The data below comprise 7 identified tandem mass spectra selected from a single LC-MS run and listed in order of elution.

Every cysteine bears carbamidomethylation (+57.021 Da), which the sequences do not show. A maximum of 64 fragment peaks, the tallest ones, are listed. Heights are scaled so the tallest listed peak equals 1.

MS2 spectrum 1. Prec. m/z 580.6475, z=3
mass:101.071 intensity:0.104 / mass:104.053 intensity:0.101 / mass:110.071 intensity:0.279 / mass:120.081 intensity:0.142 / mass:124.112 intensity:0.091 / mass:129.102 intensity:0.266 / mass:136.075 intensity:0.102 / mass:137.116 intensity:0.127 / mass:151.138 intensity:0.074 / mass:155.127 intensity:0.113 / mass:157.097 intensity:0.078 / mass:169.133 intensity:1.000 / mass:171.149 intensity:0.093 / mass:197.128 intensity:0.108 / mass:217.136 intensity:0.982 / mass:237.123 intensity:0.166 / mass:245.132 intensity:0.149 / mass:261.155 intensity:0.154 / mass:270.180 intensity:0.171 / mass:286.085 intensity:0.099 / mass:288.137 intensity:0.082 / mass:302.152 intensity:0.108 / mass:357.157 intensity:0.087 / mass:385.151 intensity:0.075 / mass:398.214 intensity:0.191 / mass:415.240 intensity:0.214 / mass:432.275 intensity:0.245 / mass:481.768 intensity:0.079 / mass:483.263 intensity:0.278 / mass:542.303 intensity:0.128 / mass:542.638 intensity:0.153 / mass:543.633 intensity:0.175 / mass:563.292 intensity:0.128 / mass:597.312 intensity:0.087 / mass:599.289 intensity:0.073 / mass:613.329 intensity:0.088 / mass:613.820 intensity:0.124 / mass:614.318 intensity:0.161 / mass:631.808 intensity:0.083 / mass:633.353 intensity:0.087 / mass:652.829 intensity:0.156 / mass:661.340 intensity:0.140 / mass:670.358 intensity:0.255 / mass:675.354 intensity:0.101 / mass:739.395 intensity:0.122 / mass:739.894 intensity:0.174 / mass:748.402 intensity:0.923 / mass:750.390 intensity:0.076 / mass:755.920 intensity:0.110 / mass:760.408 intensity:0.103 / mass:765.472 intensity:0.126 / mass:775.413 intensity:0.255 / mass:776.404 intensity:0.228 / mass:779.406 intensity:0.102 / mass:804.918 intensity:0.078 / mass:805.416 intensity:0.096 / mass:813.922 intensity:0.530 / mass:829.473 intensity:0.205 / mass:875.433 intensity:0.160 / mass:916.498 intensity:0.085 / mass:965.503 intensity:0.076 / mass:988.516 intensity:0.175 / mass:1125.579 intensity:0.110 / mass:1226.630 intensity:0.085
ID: IMGVLTHLDSFKHNK
ID confidence: very strong, 99%
Annotated peaks: 261.155 is y2 | 398.214 is y3 | 760.408 is y6 | 875.433 is y7 | 988.516 is y8 | 1125.579 is y9 | 563.292 is y9 2+ | 1226.630 is y10 | 613.820 is y10 2+ | 670.358 is y11 2+ | 748.402 is y13 2+ | 813.922 is y14 2+ | 245.132 is b2 | 302.152 is b3 | 129.102 is y1-H2O | 739.395 is y13-H2O 2+ | 739.894 is y13-NH3 2+ | 804.918 is y14-H2O 2+ | 805.416 is y14-NH3 2+ | 217.136 is a2 | 157.097 is internal GV | 270.180 is internal GVL | 288.137 is internal MGV | 104.053 is imm M | 110.071 is imm H | 120.081 is imm F | 614.318 is y10 2+ 13C

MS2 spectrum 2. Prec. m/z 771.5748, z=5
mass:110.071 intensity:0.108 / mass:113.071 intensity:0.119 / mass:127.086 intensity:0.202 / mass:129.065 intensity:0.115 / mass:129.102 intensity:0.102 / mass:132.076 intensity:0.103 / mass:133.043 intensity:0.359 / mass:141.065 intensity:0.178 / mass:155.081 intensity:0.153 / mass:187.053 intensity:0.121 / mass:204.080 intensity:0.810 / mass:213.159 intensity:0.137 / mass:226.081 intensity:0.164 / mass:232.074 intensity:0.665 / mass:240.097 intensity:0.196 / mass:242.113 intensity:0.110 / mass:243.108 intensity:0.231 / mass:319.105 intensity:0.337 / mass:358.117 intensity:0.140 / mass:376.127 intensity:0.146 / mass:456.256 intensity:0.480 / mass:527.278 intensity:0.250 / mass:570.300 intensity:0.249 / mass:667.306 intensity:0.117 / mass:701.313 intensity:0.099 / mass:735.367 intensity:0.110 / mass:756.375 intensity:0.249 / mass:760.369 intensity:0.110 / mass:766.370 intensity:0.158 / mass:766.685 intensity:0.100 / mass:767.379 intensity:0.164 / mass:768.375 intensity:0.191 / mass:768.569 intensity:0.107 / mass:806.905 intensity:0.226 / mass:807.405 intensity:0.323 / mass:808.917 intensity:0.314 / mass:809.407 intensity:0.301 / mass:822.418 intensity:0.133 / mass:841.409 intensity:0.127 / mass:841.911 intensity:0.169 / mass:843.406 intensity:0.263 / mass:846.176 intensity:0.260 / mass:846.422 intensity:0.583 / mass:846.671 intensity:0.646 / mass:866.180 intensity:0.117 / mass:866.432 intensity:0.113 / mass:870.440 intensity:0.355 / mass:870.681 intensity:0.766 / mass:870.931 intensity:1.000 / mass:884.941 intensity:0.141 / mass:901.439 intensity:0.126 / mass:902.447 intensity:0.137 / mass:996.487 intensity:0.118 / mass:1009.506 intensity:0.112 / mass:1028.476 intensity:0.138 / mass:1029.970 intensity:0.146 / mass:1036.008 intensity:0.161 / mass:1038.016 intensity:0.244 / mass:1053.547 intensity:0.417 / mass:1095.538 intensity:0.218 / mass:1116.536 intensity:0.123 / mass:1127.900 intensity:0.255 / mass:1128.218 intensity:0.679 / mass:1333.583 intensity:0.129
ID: CASGPPPNSPRPGPPPSTSSPHLTAHSEPSLWNPPSR
ID confidence: strong, 90%
Annotated peaks: 456.256 is y4 | 570.300 is y5 | 756.375 is y6 | 1053.547 is y9 | 527.278 is y9 2+ | 846.422 is y15 2+ | 1127.900 is y32 3+ | 232.074 is b2 | 319.105 is b3 | 376.127 is b4 | 1095.538 is b32 3+ | 358.117 is b4-H2O | 133.043 is a1 | 204.080 is a2 | 242.113 is internal SGP | 110.071 is imm H

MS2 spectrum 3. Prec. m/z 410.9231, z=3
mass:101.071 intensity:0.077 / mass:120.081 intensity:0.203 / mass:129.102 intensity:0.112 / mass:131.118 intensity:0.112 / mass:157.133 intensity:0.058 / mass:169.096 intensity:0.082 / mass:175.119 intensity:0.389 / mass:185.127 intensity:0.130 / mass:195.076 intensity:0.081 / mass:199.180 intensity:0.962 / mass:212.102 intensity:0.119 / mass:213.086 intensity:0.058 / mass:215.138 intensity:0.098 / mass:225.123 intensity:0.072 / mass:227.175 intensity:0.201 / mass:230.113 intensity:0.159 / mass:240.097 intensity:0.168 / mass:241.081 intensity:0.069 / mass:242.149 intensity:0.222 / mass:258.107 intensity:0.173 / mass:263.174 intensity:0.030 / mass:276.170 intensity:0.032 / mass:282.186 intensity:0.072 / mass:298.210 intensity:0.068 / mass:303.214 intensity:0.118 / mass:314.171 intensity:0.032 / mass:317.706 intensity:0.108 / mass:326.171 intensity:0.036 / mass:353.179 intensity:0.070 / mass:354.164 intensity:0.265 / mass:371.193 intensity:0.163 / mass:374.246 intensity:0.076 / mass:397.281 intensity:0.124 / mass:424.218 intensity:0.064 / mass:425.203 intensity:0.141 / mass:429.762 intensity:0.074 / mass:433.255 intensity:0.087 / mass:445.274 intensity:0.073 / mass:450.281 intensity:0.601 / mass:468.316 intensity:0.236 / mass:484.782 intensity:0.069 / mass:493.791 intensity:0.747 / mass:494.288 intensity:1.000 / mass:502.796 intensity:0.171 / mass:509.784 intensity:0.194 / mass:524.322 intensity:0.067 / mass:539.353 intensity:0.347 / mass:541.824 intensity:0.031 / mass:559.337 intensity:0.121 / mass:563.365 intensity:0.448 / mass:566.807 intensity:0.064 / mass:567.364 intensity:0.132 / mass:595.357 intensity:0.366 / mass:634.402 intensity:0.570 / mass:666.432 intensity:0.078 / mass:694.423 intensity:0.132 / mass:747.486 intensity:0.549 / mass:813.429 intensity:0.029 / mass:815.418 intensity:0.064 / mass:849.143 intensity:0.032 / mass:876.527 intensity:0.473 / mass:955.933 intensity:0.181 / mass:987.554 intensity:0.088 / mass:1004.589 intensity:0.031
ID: IIQELAIFKR
ID confidence: very strong, 99%
Annotated peaks: 175.119 is y1 | 303.214 is y2 | 450.281 is y3 | 563.365 is y4 | 282.186 is y4 2+ | 634.402 is y5 | 317.706 is y5 2+ | 747.486 is y6 | 374.246 is y6 2+ | 876.527 is y7 | 1004.589 is y8 | 502.796 is y8 2+ | 559.337 is y9 2+ | 227.175 is b2 | 433.255 is y3-NH3 | 429.762 is y7-H2O 2+ | 987.554 is y8-NH3 | 493.791 is y8-H2O 2+ | 494.288 is y8-NH3 2+ | 199.180 is a2 | 157.133 is internal LA-CO | 185.127 is internal LA | 230.113 is internal QE-CO | 240.097 is internal QE-H2O | 242.149 is internal IQ | 258.107 is internal QE | 276.170 is internal FK | 298.210 is internal LAI | 314.171 is internal ELA | 353.179 is internal IQE-H2O | 371.193 is internal IQE | 101.071 is imm Q | 120.081 is imm F

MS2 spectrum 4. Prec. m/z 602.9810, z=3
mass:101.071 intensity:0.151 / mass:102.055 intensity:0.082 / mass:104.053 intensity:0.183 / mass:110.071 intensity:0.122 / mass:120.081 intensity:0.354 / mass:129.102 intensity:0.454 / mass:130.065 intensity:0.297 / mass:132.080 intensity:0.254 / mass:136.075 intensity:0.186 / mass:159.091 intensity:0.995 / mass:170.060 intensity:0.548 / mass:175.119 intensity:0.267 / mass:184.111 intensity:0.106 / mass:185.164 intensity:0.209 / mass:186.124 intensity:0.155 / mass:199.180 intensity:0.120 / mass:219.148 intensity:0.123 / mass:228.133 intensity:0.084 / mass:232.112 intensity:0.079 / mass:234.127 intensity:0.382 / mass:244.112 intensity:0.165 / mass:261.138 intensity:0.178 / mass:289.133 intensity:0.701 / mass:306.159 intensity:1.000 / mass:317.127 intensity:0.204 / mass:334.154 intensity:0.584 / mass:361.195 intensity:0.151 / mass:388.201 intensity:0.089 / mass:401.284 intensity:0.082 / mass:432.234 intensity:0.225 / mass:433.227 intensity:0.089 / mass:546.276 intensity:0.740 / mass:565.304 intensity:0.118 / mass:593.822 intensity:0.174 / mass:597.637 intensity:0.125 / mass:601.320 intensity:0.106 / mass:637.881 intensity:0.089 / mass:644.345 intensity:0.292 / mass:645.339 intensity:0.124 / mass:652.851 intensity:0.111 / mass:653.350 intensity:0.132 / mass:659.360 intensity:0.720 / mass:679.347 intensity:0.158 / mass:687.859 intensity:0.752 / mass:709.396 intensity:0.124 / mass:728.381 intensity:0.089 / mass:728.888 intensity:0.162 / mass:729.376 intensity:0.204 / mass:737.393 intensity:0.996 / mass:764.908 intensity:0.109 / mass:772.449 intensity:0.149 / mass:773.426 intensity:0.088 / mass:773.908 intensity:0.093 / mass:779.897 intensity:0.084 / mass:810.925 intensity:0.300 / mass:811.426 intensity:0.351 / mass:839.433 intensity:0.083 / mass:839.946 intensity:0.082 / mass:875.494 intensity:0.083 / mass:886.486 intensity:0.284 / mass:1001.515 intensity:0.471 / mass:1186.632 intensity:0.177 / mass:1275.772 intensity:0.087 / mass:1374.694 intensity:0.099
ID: WFVSTGKDNLLNAWR
ID confidence: very strong, 99%
Annotated peaks: 175.119 is y1 | 361.195 is y2 | 432.234 is y3 | 546.276 is y4 | 659.360 is y5 | 772.449 is y6 | 886.486 is y7 | 1001.515 is y8 | 565.304 is y9 2+ | 1186.632 is y10 | 593.822 is y10 2+ | 644.345 is y11 2+ | 1374.694 is y12 | 687.859 is y12 2+ | 737.393 is y13 2+ | 810.925 is y14 2+ | 334.154 is b2 | 433.227 is b3 | 728.381 is y13-H2O 2+ | 728.888 is y13-NH3 2+ | 679.347 is b12-H2O 2+ | 306.159 is a2 | 186.124 is internal GK | 228.133 is internal NL | 120.081 is imm F | 159.091 is imm W | 811.426 is y14 2+ 13C

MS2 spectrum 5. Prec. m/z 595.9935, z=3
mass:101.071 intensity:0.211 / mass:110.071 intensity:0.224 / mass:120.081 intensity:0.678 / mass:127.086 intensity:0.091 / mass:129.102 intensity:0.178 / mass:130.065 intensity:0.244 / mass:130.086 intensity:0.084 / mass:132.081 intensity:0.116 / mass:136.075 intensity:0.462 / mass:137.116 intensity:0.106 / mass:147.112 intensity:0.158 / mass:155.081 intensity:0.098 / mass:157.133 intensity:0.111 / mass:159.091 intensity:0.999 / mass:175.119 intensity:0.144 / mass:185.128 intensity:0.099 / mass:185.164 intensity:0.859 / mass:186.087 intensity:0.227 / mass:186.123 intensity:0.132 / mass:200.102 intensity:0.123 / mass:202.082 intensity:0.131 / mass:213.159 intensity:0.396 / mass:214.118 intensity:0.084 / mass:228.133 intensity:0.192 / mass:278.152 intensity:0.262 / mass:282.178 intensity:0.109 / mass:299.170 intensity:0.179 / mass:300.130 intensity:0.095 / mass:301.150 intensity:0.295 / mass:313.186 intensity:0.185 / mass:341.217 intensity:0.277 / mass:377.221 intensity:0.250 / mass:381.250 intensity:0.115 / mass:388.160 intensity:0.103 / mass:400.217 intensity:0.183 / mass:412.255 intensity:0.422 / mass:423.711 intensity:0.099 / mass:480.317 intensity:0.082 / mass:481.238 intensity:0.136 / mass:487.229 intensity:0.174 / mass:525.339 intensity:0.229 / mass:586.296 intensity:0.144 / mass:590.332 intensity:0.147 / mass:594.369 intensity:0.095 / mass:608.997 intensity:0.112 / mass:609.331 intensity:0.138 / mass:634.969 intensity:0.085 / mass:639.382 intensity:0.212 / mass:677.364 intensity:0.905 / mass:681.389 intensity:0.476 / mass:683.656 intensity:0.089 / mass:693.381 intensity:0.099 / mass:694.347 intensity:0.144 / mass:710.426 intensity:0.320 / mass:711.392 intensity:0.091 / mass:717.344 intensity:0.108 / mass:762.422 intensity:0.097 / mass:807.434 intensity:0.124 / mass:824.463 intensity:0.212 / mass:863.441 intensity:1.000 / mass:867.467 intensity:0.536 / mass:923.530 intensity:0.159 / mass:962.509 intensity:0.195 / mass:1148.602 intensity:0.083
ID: IVQALNANVWSNVVMK
ID confidence: very strong, 99%
Annotated peaks: 147.112 is y1 | 278.152 is y2 | 377.221 is y3 | 590.332 is y5 | 677.364 is y6 | 863.441 is y7 | 962.509 is y8 | 213.159 is b2 | 341.217 is b3 | 412.255 is b4 | 525.339 is b5 | 639.382 is b6 | 824.463 is b8 | 923.530 is b9 | 129.102 is y1-H2O | 130.086 is y1-NH3 | 423.711 is y7-NH3 2+ | 807.434 is b8-NH3 | 185.164 is a2 | 157.133 is internal AL-CO | 185.128 is internal AL | 186.087 is internal NA | 186.123 is internal NV-CO | 200.102 is internal QA | 202.082 is internal SN | 214.118 is internal NV | 228.133 is internal VQ | 299.170 is internal VQA | 300.130 is internal NAN | 301.150 is internal SNV | 313.186 is internal QAL | 388.160 is internal WSN | 400.217 is internal SNVV | 487.229 is internal NVWS | 101.071 is imm Q | 159.091 is imm W

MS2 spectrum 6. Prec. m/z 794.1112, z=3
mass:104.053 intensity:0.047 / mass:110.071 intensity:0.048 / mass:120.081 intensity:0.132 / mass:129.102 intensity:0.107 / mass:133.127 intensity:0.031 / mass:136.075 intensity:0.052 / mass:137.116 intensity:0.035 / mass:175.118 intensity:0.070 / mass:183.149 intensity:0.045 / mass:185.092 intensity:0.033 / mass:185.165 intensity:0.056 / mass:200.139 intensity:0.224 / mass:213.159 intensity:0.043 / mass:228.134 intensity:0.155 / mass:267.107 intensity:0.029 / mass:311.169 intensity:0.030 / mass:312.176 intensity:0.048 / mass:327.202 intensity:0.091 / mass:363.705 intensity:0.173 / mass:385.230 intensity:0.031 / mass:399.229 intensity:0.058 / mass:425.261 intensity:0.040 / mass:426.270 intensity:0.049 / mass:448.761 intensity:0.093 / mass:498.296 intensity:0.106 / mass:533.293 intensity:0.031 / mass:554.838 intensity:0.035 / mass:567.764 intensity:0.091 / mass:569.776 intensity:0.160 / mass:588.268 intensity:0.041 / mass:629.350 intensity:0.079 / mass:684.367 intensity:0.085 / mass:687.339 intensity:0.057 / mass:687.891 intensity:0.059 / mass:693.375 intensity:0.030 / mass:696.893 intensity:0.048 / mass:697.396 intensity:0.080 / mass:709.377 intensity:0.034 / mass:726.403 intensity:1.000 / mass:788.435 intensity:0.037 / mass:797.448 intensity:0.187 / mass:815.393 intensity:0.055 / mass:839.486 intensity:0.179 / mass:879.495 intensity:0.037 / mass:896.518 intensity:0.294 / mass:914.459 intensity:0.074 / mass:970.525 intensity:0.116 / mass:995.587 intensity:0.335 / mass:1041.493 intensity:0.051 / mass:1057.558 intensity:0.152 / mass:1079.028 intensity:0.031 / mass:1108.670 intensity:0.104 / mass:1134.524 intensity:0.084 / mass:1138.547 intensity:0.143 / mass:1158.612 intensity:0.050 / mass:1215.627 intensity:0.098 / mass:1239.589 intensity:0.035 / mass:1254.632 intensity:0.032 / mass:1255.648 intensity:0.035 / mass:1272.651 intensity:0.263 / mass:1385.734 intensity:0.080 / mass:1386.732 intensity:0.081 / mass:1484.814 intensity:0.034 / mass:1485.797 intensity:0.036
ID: KQLAENLVVIGGTSMLPGFLHR
ID confidence: very strong, 99%
Annotated peaks: 175.118 is y1 | 312.176 is y2 | 425.261 is y3 | 629.350 is y5 | 726.403 is y6 | 363.705 is y6 2+ | 839.486 is y7 | 970.525 is y8 | 1057.558 is y9 | 1158.612 is y10 | 1215.627 is y11 | 1272.651 is y12 | 1385.734 is y13 | 693.375 is y13 2+ | 684.367 is b6 | 797.448 is b7 | 399.229 is b7 2+ | 896.518 is b8 | 448.761 is b8 2+ | 995.587 is b9 | 498.296 is b9 2+ | 1108.670 is b10 | 554.838 is b10 2+ | 709.377 is y6-NH3 | 1254.632 is y12-H2O | 120.081 is b2-H2O 2+ | 879.495 is b8-NH3 | 696.893 is b14-H2O 2+ | 788.435 is precursor-NH3 3+ | 185.165 is internal LV-CO | 200.139 is internal NL-CO | 213.159 is internal LV | 228.134 is internal NL | 327.202 is internal NLV | 426.270 is internal NLVV | 104.053 is imm M | 110.071 is imm H | 697.396 is b14-H2O 2+ 13C | 1386.732 is y13 13C

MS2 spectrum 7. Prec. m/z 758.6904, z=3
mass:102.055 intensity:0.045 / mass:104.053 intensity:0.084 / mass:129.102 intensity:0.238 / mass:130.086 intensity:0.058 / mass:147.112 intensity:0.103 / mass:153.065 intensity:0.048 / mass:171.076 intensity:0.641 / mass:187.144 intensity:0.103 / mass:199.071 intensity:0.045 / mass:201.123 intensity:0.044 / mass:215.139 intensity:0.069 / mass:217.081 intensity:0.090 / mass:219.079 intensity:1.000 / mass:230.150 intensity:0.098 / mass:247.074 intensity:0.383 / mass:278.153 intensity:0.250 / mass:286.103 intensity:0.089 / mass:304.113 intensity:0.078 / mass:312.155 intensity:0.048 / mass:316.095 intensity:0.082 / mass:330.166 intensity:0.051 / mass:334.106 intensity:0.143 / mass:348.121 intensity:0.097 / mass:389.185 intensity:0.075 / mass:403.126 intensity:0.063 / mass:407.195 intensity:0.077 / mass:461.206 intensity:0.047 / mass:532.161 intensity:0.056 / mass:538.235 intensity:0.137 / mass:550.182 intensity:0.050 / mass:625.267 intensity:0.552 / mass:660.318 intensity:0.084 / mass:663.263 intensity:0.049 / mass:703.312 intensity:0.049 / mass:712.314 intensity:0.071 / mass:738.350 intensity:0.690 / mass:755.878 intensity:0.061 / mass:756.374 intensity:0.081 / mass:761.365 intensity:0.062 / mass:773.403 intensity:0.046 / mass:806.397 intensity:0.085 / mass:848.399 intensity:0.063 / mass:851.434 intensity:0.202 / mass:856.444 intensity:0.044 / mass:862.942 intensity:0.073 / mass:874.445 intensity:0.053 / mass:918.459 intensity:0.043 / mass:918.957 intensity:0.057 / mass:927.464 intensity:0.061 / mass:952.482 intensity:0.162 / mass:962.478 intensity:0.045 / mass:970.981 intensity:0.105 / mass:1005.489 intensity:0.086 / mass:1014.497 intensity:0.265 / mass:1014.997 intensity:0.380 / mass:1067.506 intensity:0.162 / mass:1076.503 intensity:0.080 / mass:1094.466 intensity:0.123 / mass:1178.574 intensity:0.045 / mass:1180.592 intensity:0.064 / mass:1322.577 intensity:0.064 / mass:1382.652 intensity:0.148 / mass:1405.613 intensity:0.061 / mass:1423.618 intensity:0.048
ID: DMSSELTKSDLDTLLSMEMK
ID confidence: very strong, 99%
Annotated peaks: 147.112 is y1 | 278.153 is y2 | 407.195 is y3 | 538.235 is y4 | 625.267 is y5 | 738.350 is y6 | 851.434 is y7 | 952.482 is y8 | 1067.506 is y9 | 1180.592 is y10 | 1382.652 is y12 | 755.878 is y13 2+ | 806.397 is y14 2+ | 862.942 is y15 2+ | 927.464 is y16 2+ | 970.981 is y17 2+ | 1014.497 is y18 2+ | 247.074 is b2 | 334.106 is b3 | 550.182 is b5 | 663.263 is b6 | 1094.466 is b10 | 1322.577 is b12 | 1423.618 is b13 | 712.314 is b13 2+ | 129.102 is y1-H2O | 130.086 is y1-NH3 | 389.185 is y3-H2O | 918.459 is y16-H2O 2+ | 918.957 is y16-NH3 2+ | 1005.489 is y18-H2O 2+ | 316.095 is b3-H2O | 403.126 is b4-H2O | 1405.613 is b13-H2O | 703.312 is b13-H2O 2+ | 219.079 is a2 | 187.144 is internal LT-CO | 199.071 is internal SE-H2O | 201.123 is internal LS | 215.139 is internal LT | 217.081 is internal SE | 230.150 is internal TK | 286.103 is internal SSE-H2O | 304.113 is internal SSE | 312.155 is internal SEL-H2O | 330.166 is internal SEL | 348.121 is internal SME | 461.206 is internal LSME | 102.055 is imm E | 104.053 is imm M | 756.374 is y13 2+ 13C | 1014.997 is y18 2+ 13C

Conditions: The sample is from Homo sapiens. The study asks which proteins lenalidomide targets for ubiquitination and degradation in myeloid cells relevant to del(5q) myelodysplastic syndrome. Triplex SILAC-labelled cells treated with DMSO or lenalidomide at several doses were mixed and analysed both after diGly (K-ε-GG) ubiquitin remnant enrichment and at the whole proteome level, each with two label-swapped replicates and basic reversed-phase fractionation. Conditions of this sample: extract: whole proteome; method: triplex SILAC (light/medium/heavy), basic reversed-phase fractionation, Q Exactive; silac mix: light lenalidomide 1 uM, medium lenalidomide 10 uM, heavy DMSO; fraction: 08. Digestion: trypsin. Fragmentation technique: HCD.